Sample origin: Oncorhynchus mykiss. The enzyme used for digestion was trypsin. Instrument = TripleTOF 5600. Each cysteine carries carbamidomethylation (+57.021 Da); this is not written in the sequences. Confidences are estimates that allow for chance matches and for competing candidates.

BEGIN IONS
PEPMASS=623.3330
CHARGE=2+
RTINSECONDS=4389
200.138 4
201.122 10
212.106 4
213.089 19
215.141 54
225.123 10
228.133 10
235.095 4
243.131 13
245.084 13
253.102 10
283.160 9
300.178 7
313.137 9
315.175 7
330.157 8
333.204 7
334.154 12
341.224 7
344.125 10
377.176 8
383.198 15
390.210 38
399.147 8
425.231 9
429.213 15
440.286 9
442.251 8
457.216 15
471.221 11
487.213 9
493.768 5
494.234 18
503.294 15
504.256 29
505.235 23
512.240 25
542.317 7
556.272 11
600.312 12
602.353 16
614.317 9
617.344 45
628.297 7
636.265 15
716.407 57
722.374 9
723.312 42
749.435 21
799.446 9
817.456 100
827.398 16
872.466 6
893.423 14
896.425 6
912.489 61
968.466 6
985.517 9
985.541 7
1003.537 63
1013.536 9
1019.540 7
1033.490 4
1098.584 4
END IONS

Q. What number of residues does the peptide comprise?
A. 10 residues.

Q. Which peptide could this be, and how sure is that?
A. ELWTVLNGWK (prob. 99%)

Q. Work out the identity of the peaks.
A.
y7 817.456
y8 1003.537
y6 716.407
a2 215.141
y5 617.344
y3 390.210
y4 504.256
b3 429.213
b2 243.131
y5-NH3 600.312
internal-LN 228.133
b2-H2O 225.123
internal-TV 201.122
y8-H2O 985.517
y7-H2O 799.446
internal-LN-CO 200.138

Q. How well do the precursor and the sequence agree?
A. The expected m/z is 623.3350, making the error -3.1 ppm.

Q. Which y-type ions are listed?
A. y3, y4, y5, y6, y7 and y8.